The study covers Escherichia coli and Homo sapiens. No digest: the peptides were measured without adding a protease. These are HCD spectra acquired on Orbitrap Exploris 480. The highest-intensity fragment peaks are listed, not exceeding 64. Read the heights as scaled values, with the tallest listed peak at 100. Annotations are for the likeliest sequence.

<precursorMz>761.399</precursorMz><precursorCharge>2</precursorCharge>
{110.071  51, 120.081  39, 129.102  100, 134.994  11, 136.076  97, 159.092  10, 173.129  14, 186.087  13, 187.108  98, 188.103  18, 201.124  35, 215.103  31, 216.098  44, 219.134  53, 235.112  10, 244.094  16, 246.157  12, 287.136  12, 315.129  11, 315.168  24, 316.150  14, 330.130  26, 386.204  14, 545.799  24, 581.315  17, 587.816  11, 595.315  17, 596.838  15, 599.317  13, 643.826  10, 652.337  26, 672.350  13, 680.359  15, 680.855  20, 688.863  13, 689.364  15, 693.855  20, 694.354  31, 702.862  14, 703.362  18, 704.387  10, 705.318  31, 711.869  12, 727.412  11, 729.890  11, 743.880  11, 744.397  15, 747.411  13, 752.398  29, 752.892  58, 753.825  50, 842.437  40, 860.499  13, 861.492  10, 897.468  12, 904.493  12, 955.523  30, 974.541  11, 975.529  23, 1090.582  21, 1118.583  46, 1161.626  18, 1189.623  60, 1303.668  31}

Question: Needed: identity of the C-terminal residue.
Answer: Residue: valine (V).

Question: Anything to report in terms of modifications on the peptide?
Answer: No, there is none to report.

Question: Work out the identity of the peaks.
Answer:
  219.134 y2
  680.359 y6
  596.838 y10(2+)
  215.103 b2
  330.130 b3
  599.317 b5
  727.412 b6
  842.437 b7
  955.523 b8
  1118.583 b9
  1189.623 b10
  595.315 b10(2+)
  1303.668 b11
  652.337 b11(2+)
  702.862 b12(2+)
  201.124 y2-18
  315.168 y3-18
  316.150 y3-17
  386.204 y4-18
  643.826 b11-17(2+)
  693.855 b12-18(2+)
  694.354 b12-17(2+)
  187.108 a2
  1161.626 a10
  752.398 p-18(2+)
  752.892 p-17(2+)
  186.087 internal AN
  188.103 internal NT-28
  216.098 internal NT
  287.136 internal ANT
  136.076 Y immonium
  703.362 b12(2+)+i

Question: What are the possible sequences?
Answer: {"DVDIRKDLYANTV": 0.99}

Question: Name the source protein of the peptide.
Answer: Actin, cytoplasmic 2 (ACTG1, P63261, Homo sapiens), residues 286 to 298; number of other genes with the same peptide: 2.